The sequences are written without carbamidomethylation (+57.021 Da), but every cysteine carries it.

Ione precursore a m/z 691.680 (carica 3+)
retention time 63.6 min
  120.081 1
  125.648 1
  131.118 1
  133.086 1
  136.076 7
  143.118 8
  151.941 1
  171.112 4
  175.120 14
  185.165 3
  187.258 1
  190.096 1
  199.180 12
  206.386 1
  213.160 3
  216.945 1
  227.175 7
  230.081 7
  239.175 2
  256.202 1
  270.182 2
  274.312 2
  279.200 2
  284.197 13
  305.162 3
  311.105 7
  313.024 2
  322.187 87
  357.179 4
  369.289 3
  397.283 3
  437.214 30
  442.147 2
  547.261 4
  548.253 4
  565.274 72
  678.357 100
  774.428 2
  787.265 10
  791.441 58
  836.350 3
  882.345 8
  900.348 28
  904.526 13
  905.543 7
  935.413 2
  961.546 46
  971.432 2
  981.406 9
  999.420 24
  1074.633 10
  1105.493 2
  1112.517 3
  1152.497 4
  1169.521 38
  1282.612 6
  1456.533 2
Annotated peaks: 678.357 y5 | 322.187 y2 | 565.274 y4 | 791.441 y6 | 961.546 y8 | 1169.521 b10 | 437.214 y3 | 900.348 b7 | 999.420 b8 | 175.120 y1 | 904.526 y7 | 284.197 internal-LGI | 199.180 internal-IL-CO | 1074.633 y9 | 787.265 b6 | 981.406 b8-H2O | 882.345 b7-H2O | 143.118 internal-LG-CO | 227.175 internal-IL | 136.076 immonium Y | 311.105 b2 | 1282.612 b11 | 547.261 y4-H2O | 171.112 internal-LG | 357.179 internal-LQD | 397.283 internal-LGIL | 836.350 b7-CH4SO | 213.160 internal-LV | 185.165 internal-LV-CO | 305.162 y2-NH3 | 442.147 b3 | 935.413 b8-CH4SO | 270.182 internal-VLG | 120.081 immonium F
Best hit: YM(+15.99)MSEELVLGILLQDFR
Chance of being right: 85%
Could also be: n/a
Calculated mass: 2072.0322 Da; Bond coverage: 13 of 16; Protein match: TPA-induced transmembrane protein (TTMP, Q5BVD1); Protein positions: 180-196; Species: Homo sapiens; Neutral mass: 2072.018 Da; Residues whose order the peaks leave open: Y1-M2, S4-E6

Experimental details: Sampled organism(s): Homo sapiens. Proteolytic enzyme: trypsin. Precursor fragmentation: HCD.